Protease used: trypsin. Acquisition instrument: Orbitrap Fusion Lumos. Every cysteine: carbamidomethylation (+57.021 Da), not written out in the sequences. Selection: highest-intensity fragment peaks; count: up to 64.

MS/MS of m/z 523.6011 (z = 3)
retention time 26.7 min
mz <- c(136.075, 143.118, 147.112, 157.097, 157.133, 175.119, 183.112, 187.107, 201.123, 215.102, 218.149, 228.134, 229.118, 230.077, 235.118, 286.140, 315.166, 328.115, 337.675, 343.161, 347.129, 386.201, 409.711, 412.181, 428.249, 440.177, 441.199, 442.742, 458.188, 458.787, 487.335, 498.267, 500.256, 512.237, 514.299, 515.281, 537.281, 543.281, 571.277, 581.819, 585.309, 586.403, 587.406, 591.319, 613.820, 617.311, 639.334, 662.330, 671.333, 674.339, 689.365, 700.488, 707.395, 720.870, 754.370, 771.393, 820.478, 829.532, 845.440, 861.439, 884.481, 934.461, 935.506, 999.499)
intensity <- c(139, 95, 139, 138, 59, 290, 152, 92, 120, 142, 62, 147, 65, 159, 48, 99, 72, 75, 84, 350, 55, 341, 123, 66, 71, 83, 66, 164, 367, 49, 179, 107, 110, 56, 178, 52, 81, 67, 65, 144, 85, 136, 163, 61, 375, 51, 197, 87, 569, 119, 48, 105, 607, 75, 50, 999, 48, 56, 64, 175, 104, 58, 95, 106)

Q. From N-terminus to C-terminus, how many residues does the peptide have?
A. The peptide has 15 residues.

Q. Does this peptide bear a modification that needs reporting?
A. Modified: yes (oxidation on M13).

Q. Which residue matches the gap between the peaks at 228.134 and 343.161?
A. The two peaks differ by 115.027; this matches aspartate (D), residue mass 115.027.

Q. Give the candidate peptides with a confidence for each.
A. GAVDGGLDIPHSM[Oxidation]KR
Posterior probability: 0.99
Alternatives: none found

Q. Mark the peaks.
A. 175.12 (y1) | 187.11 (int(VD-28)) | 201.12 (int(LD-28)) | 215.10 (int(VD)) | 228.13 (b3) | 229.12 (int(LD)) | 230.08 (int(DGG)) | 235.12 (int(PH)) | 286.14 (int(AVD)) | 315.17 (a4) | 337.68 (y5^2+) | 343.16 (b4) | 386.20 (y6^2+) | 442.74 (y7^2+) | 500.26 (y8^2+) | 537.28 (y4) | 581.82 (y11-64^2+) | 585.31 (y10^2+) | 613.82 (y11^2+) | 639.33 (y12-64^2+) | 662.33 (y12-18^2+) | 671.33 (y12^2+) | 674.34 (y5) | 707.40 (y6-64) | 720.87 (y13^2+) | 754.37 (y6-17) | 771.39 (y6) | 820.48 (y7-64) | 884.48 (y7) | 935.51 (y8-64) | 999.50 (y8)

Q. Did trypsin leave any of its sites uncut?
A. n = 1; after K14.